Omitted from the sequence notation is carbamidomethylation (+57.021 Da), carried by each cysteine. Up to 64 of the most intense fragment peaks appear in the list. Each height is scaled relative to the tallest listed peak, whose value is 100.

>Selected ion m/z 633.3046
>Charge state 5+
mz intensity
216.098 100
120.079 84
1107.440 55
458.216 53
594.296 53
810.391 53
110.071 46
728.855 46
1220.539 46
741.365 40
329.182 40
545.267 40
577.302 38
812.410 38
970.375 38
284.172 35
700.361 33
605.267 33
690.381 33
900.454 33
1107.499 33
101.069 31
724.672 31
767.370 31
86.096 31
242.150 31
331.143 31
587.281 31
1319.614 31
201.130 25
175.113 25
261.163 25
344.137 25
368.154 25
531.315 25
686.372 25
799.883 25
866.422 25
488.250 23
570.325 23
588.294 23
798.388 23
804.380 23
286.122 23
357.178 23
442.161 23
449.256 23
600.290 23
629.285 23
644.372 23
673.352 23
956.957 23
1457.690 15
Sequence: TNLEFLQEQFNSIAAHVLHCTDSGFGAR
P(correct): 0.90
Next best: none close
Theoretical neutral mass: 3161.4989 Da
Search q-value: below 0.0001
Protein match: Large proline-rich protein BAG6 (BAG6, P46379)
Protein positions: 837-864
Organism: Homo sapiens
Observed mass: 3161.487 Da
Residues whose order the peaks leave open: T1-N2, F5-F10, S12-I13, L18-D22, S23-R28
Annotated peaks: y6 at 594.296 | y11 at 1220.539 | y12 at 1319.614 | y13 2+ at 728.855 | y15 2+ at 799.883 | y17 3+ at 600.290 | y18 2+ at 956.957 | b2 at 216.098 | b3 at 329.182 | b4 at 458.216 | b5-H2O at 587.281 | b6-H2O at 700.361 | internal-NLE at 357.178 | imm(L/I) at 86.096 | imm(H) at 110.071 | imm(F) at 120.079

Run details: The sample comes from Homo sapiens. The proteins had been digested by trypsin. Instrument used: TripleTOF 5600.